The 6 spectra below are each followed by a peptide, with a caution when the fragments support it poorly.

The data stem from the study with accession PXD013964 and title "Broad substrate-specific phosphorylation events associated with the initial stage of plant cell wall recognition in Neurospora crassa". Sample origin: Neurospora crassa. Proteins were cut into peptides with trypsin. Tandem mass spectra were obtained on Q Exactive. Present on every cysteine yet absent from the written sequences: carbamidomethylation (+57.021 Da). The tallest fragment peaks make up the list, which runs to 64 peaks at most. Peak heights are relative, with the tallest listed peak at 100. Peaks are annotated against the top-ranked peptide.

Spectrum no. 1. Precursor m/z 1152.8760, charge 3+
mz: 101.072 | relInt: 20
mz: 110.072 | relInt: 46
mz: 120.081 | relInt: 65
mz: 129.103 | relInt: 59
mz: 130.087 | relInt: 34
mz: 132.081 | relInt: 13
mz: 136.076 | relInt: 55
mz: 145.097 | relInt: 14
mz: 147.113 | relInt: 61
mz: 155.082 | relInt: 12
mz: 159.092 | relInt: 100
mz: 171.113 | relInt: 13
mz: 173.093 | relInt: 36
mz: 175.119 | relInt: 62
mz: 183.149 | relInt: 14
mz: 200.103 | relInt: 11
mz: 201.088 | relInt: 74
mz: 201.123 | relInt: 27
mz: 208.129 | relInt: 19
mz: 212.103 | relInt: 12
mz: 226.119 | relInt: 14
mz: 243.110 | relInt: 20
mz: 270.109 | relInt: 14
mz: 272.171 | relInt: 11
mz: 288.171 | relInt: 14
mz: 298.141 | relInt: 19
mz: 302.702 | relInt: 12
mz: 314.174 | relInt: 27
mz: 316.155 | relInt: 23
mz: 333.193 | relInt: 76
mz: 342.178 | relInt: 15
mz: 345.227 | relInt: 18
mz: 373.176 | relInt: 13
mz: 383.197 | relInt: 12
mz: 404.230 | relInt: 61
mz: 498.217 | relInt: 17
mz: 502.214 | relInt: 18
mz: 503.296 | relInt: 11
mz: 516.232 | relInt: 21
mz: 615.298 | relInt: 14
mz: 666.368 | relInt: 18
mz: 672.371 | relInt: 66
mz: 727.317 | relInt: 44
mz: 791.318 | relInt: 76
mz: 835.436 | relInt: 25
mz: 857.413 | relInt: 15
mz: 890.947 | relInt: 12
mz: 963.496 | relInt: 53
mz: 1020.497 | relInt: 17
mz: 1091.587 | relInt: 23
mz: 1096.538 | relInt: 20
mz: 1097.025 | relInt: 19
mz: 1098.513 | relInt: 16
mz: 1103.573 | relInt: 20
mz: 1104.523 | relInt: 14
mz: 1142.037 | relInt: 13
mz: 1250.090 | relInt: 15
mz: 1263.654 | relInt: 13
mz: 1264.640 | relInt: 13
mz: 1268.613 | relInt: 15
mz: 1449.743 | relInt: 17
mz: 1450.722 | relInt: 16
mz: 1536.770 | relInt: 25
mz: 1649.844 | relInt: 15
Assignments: y1 (175.119) | y3 (345.227) | y6 (672.371) | y7 (835.436) | y9 (963.496) | y10 (1091.587) | y12 (1263.654) | y14 (1449.743) | y15 (1536.770) | y16 (1649.844) | y17^2 (890.947) | y19^2 (1020.497) | y22^2 (1142.037) | y24^2 (1250.090) | b2 (201.088) | b3 (314.174) | b5 (516.232) | b6 (615.298) | b9 (857.413) | y21-H2O^2 (1104.523) | b4-H2O (383.197) | b5-H2O (498.217) | a2 (173.093) | internal GNA (243.110) | internal VGNA (342.178) | internal VTDG (373.176) | immonium Y (136.076)
Possible sequences: {"AEISDVGNAVTDGADCVMLSGETAKGAYPTEAVR as its M+2 isotope": "98%"}
Bonds covered: 19 of 33; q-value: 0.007; From protein: Pyruvate kinase (ace-8, Q7RVA8); Location: 326-359; Precursor neutral mass: 3455.606 Da (M+2 peak); Stretches of unproven order: A1-E2, S4-D5, G7-A9, T11-D12, G13-D15, C16-V17, G21-E22, T23-A24, G26-A27, P29-E31, A32-V33

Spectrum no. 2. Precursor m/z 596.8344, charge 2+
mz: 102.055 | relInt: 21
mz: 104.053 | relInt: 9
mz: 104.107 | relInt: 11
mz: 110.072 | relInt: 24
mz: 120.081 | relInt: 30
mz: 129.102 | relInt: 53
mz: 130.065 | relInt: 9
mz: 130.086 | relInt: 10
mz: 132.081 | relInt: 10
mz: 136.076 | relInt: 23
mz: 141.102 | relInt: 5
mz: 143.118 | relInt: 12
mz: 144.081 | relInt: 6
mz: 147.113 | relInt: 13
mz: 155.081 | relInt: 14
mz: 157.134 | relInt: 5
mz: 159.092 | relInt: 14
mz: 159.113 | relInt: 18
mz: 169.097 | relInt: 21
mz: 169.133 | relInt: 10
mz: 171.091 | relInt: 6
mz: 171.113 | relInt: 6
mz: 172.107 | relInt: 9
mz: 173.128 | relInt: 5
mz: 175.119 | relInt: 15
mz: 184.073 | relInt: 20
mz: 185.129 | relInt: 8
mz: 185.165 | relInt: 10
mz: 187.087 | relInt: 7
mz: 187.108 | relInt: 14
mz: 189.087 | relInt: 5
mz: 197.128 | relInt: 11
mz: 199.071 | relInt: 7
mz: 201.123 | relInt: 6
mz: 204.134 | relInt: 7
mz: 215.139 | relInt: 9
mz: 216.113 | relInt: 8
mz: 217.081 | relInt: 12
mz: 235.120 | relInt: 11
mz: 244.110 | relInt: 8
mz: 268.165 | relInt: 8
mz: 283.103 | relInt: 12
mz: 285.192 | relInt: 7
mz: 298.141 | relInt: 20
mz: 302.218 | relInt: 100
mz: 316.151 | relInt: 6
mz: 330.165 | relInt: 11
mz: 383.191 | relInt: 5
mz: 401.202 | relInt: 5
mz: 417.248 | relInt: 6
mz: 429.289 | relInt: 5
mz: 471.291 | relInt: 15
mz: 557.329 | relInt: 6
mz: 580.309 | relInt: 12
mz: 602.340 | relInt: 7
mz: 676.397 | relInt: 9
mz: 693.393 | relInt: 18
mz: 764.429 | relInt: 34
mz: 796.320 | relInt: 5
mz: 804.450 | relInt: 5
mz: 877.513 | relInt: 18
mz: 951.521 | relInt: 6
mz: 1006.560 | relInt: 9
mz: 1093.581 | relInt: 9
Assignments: y2 (302.218) | y3 (417.248) | y4 (580.309) | y5 (693.393) | y6 (764.429) | y7 (877.513) | y8 (1006.560) | y9 (1093.581) | b2 (187.108) | b3 (316.151) | y1-NH3 (172.107) | y2-NH3 (285.192) | b2-H2O (169.097) | b3-H2O (298.141) | a2 (159.113) | internal SEL (330.165) | internal SELA (401.202) | immonium E (102.055) | immonium Y (136.076)
Possible sequences: {"VSELALYDIR[Methyl]": "65%", "VSELALYD[Methyl]IR": "5%", "another sequence or form": "30%"}
The site of the modification is ambiguous.
Precursor neutral mass: 1191.654 Da

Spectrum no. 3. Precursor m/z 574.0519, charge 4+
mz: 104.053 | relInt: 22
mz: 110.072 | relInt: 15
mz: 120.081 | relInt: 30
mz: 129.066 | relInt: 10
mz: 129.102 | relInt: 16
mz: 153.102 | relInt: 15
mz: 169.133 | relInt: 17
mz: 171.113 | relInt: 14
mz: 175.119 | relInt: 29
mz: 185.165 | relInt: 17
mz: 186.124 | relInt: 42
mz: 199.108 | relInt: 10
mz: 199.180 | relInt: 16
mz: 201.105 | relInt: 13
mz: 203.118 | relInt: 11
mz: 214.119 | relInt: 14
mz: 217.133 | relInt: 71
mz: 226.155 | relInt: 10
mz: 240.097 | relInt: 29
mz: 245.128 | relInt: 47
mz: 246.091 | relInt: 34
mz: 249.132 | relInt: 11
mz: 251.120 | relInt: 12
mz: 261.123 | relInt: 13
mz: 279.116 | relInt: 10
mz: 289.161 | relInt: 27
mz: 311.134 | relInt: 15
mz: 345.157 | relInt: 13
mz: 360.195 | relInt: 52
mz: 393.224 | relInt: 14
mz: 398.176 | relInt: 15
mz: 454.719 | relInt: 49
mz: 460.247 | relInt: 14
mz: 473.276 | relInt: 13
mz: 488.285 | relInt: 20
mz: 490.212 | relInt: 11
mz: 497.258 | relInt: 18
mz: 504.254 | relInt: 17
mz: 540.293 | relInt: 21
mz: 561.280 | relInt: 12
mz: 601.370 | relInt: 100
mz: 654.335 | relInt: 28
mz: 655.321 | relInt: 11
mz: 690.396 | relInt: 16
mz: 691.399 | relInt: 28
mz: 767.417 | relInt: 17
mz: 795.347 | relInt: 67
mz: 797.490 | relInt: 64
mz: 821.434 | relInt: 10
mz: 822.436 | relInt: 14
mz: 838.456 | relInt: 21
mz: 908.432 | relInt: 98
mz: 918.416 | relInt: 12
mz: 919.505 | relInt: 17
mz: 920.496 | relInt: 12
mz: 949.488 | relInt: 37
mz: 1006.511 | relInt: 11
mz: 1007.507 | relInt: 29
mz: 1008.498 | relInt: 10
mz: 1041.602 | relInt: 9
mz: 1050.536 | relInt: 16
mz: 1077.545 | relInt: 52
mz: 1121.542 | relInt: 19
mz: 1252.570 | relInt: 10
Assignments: y1 (175.119) | y3 (289.161) | y4 (360.195) | y5 (497.258) | y5^2 (249.132) | y9 (795.347) | y9^2 (398.176) | y10 (908.432) | y10^2 (454.719) | y11 (1007.507) | y11^2 (504.254) | y12 (1121.542) | y12^2 (561.280) | b2 (226.155) | b4 (488.285) | b5 (601.370) | b7 (797.490) | b9 (1041.602) | internal AG (129.066) | internal NV-CO (186.124) | internal NV (214.119) | internal PF-CO (217.133) | internal PF (245.128) | internal MN (246.091) | internal FM-CO (251.120) | internal PY (261.123) | internal FM (279.116) | internal MNV (345.157) | internal PYVL (473.276) | internal PFMN (490.212) | immonium M (104.053) | immonium H (110.072) | immonium F (120.081)
Possible sequences: {"KPYVLPVPFMNVLN[Ammonia-loss]GGSHAGGR": "70%", "another sequence or form": "30%"}
Precursor neutral mass: 2292.178 Da

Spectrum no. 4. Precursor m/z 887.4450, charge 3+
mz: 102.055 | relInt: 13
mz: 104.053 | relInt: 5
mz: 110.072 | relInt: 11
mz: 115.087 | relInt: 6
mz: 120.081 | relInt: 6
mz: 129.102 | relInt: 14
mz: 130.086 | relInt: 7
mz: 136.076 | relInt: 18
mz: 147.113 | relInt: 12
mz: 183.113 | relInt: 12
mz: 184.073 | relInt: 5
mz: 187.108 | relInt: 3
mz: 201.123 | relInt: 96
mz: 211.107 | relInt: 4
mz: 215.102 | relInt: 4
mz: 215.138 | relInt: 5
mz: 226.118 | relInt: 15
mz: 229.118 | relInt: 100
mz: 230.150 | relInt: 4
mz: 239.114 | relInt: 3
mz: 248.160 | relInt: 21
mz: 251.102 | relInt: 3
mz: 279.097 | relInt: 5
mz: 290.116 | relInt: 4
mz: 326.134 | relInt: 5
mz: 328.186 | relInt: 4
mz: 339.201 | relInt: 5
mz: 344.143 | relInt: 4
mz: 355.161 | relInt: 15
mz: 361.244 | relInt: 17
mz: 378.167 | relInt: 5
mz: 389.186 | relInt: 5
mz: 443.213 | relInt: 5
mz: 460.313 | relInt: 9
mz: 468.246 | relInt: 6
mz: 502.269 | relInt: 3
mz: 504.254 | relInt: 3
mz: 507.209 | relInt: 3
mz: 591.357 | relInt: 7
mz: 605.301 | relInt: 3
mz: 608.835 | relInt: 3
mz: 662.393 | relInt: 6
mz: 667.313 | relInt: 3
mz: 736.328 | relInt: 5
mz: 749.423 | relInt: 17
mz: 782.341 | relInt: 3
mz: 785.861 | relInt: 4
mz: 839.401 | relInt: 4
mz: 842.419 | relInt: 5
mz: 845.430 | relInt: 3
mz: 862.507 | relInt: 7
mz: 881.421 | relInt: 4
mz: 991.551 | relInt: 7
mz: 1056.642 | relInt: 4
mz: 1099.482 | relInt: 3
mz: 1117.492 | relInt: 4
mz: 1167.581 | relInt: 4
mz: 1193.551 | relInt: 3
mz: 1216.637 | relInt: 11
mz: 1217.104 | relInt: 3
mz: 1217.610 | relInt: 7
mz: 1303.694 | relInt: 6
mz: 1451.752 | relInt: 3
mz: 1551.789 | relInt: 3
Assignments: y1 (147.113) | y2 (248.160) | y3 (361.244) | y4 (460.313) | y5 (591.357) | y6 (662.393) | y7 (749.423) | y8 (862.507) | y9 (991.551) | y11^2 (608.835) | y12 (1303.694) | b2 (229.118) | b3 (328.186) | b4 (443.213) | y1-H2O (129.102) | y1-NH3 (130.086) | y2-H2O (230.150) | b2-H2O (211.107) | b11-NH3 (1193.551) | a2 (201.123) | internal VD-CO (187.108) | internal VD (215.102) | internal LT (215.138) | internal PQ (226.118) | internal HT (239.114) | internal DY-CO (251.102) | internal DY (279.097) | internal SAM (290.116) | internal EVD-H2O (326.134) | internal EVD (344.143) | internal PQE (355.161) | internal VDY (378.167) | internal SAMV (389.186) | internal PQEI (468.246) | internal EVDY (507.209) | immonium E (102.055) | immonium M (104.053) | immonium H (110.072) | immonium F (120.081) | immonium Y (136.076)
Possible sequences: {"VEVDYLN[Ammonia-loss]GVHTFSPQEISAMVLTK": "65%", "another sequence or form": "35%"}
Precursor neutral mass: 2659.313 Da

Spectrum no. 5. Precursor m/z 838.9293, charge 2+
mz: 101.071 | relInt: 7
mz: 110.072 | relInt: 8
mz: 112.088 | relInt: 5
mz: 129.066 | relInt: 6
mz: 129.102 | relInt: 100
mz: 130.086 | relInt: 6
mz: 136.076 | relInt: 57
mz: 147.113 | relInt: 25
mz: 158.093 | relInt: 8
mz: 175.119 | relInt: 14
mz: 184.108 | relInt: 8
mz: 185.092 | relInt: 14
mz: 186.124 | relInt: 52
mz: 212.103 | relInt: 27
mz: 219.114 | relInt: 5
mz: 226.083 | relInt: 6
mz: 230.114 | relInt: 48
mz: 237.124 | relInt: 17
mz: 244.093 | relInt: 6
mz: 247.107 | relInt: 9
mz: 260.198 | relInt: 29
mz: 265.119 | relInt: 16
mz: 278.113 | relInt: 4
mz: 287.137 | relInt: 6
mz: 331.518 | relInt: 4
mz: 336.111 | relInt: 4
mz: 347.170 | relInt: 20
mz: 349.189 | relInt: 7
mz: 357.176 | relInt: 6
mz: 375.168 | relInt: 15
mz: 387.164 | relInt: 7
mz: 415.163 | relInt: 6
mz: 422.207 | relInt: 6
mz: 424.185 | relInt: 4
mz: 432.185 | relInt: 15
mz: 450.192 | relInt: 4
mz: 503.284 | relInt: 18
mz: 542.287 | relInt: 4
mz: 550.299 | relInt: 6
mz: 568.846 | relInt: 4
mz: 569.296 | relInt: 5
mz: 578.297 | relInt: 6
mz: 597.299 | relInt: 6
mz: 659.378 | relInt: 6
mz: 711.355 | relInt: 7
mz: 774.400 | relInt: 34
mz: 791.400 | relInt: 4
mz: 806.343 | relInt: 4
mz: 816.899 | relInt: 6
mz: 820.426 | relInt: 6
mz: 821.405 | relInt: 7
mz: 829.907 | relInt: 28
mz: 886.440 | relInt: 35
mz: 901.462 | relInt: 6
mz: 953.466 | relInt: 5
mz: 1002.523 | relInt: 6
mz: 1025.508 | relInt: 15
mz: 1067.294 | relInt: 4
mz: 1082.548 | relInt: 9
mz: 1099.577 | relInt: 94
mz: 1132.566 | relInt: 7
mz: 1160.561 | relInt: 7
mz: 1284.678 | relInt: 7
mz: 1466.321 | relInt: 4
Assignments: y1 (147.113) | y2 (260.198) | y4 (503.284) | y6 (659.378) | y8 (901.462) | y9 (1002.523) | y10 (1099.577) | y10^2 (550.299) | y12 (1284.678) | b2 (129.066) | b3 (230.114) | b5 (450.192) | b6 (578.297) | y1-H2O (129.102) | y1-NH3 (130.086) | y10-NH3 (1082.548) | b3-H2O (212.103) | b4-H2O (375.168) | b5-H2O (432.185) | a2 (101.071) | a5 (422.207) | internal GK (186.124) | internal TY-CO (237.124) | internal NQ[Deamidated] (244.093) | internal TY-H2O (247.107) | internal TY (265.119) | internal YGK (349.189) | internal NQ[Deamidated]L (357.176) | internal PTNQGV (597.299) | immonium Y (136.076)
Possible sequences: {"GATYGKPTNQGVNQ[Deamidated]LK": "75%", "GATYGKPTNQGVN[Deamidated]QLK": "25%"}
The site of the modification is ambiguous.
From protein: Large ribosomal subunit protein eL15 (rpl-15, Q8X034); Location: 78-93; Precursor neutral mass: 1675.844 Da

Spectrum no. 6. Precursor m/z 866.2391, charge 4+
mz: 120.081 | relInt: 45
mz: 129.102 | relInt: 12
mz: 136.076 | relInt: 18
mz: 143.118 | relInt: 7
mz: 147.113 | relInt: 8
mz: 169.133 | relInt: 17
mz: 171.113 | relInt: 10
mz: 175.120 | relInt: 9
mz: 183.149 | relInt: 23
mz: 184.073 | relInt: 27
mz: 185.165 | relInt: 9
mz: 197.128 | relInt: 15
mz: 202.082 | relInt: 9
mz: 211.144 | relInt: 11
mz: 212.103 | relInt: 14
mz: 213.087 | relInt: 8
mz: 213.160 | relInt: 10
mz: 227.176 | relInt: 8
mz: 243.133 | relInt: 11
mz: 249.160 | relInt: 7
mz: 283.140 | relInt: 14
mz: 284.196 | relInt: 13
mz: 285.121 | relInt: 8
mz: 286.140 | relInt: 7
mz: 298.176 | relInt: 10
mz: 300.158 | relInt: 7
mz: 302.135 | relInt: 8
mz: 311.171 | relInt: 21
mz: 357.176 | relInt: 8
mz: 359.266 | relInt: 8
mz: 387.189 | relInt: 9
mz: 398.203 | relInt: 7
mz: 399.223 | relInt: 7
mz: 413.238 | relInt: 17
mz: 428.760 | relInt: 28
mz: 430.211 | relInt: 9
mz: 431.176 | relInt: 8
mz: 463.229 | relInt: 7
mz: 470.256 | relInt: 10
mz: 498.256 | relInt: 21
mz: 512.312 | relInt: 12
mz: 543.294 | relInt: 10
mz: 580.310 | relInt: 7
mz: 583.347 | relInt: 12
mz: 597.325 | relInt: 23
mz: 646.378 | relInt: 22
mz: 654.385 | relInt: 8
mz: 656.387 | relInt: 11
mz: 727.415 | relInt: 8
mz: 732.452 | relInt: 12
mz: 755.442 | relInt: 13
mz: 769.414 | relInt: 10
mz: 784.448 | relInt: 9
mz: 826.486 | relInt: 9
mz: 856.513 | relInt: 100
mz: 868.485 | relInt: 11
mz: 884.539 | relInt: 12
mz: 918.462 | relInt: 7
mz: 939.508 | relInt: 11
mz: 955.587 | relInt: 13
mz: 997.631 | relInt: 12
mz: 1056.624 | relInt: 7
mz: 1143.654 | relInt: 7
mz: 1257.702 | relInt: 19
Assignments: y1 (147.113) | y3 (359.266) | y6 (646.378) | y8 (856.513) | y8^2 (428.760) | y9 (955.587) | y10 (1056.624) | y11 (1143.654) | y12 (1257.702) | y14^2 (727.415) | y15^2 (784.448) | b2 (171.113) | b3 (284.196) | b4 (413.238) | b5 (512.312) | b6 (583.347) | b7 (654.385) | b8 (769.414) | b9 (868.485) | b10 (939.508) | y1-H2O (129.102) | a2 (143.118) | internal PV-CO (169.133) | internal PI-CO (183.149) | internal SN-H2O (184.073) | internal LV-CO (185.165) | internal PV (197.128) | internal SN (202.082) | internal PI (211.144) | internal PN (212.103) | internal LV (213.160) | internal LI (227.176) | internal IE (243.133) | internal APN (283.140) | internal ADV (286.140) | internal TVP (298.176) | internal EVA (300.158) | internal NPV (311.171) | internal VAAD (357.176) | internal SAEV (387.189) | internal SNPV (398.203) | internal PNAF (430.211) | internal PISAE (498.256) | internal PNAFI (543.294) | internal PISAEV (597.325) | immonium F (120.081)
Possible sequences: {"GLIEVAADVAPNAFILVISNPVNSTVPISAEVLK as its M+1 isotope": "85%", "GLIEVAADVAPN[Deamidated]AFILVISNPVNSTVPISAEVLK": "5%"}
Deamidation and a 13C precursor both add about 1 Da.
Bonds covered: 19 of 33; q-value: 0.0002; From protein: Malate dehydrogenase (tca-16, U9WGI5); Location: 101-134; Precursor neutral mass: 3460.927 Da (M+1 peak); Stretches of unproven order: G1-L2, P11-S19, P21-V22, P27-I28, S29-E31, V32-L33